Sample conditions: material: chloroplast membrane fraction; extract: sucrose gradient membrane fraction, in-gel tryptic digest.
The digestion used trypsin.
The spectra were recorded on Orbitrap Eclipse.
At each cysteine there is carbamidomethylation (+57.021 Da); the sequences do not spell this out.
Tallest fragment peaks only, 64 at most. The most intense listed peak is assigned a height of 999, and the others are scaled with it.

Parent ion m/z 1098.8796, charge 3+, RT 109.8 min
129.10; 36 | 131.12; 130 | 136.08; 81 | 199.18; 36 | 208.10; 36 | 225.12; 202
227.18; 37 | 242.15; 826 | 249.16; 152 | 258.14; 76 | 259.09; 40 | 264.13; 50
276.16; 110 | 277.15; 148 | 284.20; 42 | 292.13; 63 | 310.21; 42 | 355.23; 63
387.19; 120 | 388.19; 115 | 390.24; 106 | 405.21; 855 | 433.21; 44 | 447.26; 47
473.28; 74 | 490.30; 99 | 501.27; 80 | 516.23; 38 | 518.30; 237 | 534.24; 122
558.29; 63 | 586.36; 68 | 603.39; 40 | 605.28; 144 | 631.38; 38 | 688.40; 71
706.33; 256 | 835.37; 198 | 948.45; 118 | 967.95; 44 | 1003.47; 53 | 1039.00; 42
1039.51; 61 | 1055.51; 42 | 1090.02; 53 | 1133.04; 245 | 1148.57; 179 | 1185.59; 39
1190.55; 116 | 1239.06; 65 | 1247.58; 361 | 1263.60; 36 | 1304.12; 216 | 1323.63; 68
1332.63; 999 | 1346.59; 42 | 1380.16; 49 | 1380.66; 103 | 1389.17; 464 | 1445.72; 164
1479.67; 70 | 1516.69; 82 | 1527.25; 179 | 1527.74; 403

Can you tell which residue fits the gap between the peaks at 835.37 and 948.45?
It works out to 113.08, which fits leucine or isoleucine (L/I) (residue mass 113.08).

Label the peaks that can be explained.
1332.63,y25^2+
405.21,b3
242.15,b2
1389.17,y26^2+
1527.74,y28^2+ M+1
1247.58,y23^2+
706.33,y6
1133.04,y21^2+
518.30,b4
1304.12,y24^2+
225.12,b2-NH3
835.37,y7
1527.25,y28^2+
1148.57,y10
1445.72,b27^2+
249.16,int YL-CO
277.15,int YL
605.28,y5
534.24,y4
387.19,y3-H2O
948.45,y8
1190.55,y22^2+
388.19,b3-NH3
276.16,y2
390.24,int YLL
1380.66,y26-NH3^2+
490.30,a4
136.08,imm(Y)
501.27,b4-NH3
258.14,y2-H2O
688.40,b6
1479.67,y13
1323.63,y25-H2O^2+
1239.06,y23-NH3^2+
292.13,int QY
1039.51,y19^2+ M+1
1003.47,y18^2+
264.13,int QY-CO
1380.16,y26-H2O^2+
447.26,int YLLG
1039.00,y19^2+
284.20,int LLG
259.09,int EE
603.39,a5
631.38,b5
516.23,y4-H2O
227.18,int LL
129.10,y1-H2O
1263.60,y11
199.18,int LL-CO

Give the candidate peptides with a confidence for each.
LQYLLGINDSTAAALRDSEDSLLETAEEEK
Estimated confidence: 0.99

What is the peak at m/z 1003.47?
The ion y18^2+ gives the peak at m/z 1003.47; it corresponds to the last 18 residues (AALRDSEDSLLETAEEEK), charge 2+.

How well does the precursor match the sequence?
The theoretical value, m/z 1098.8790, yields a relative error of +0.6 ppm.